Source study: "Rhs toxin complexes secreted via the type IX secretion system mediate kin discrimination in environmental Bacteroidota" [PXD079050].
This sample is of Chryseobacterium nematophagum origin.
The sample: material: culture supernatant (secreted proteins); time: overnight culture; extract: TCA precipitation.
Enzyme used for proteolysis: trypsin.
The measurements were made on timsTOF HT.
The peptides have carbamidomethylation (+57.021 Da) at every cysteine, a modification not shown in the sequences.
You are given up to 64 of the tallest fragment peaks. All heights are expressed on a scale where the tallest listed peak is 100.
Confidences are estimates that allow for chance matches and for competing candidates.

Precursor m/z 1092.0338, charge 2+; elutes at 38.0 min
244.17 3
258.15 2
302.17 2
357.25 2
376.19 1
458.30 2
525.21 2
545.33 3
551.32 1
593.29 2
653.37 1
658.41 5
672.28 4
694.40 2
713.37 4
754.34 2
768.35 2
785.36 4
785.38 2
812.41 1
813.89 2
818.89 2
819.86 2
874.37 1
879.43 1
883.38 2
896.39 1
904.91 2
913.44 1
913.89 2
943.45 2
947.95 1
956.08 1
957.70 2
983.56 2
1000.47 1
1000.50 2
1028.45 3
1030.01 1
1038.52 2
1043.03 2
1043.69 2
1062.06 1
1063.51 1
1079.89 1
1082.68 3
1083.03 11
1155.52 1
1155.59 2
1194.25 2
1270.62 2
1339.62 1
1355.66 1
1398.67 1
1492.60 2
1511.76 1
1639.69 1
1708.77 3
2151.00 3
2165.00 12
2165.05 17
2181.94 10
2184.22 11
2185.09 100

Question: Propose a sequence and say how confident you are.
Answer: NALEEDIQDGDHSTLSTIPK
Confidence: near certain, 99%

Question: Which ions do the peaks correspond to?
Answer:
| m/z | ion |
|---|---|
| 244.17 | y2+ |
| 357.25 | y3+ |
| 458.30 | y4+ |
| 545.33 | y5+ |
| 658.41 | y6+ |
| 983.56 | y9+ |
| 1155.59 | y11+ |
| 1270.62 | y12+ |
| 1398.67 | y13+ |
| 1511.76 | y14+ |
| 813.89 | y15++ |
| 672.28 | b6+ |
| 785.36 | b7+ |
| 913.44 | b8+ |
| 1028.45 | b9+ |
| 819.86 | b15++ |
| 913.89 | b17++ |
| 768.35 | b7-NH3+ |
| 896.39 | b8-NH3+ |
| 904.91 | b17-H2O++ |
| 1083.03 | p-H2O++ |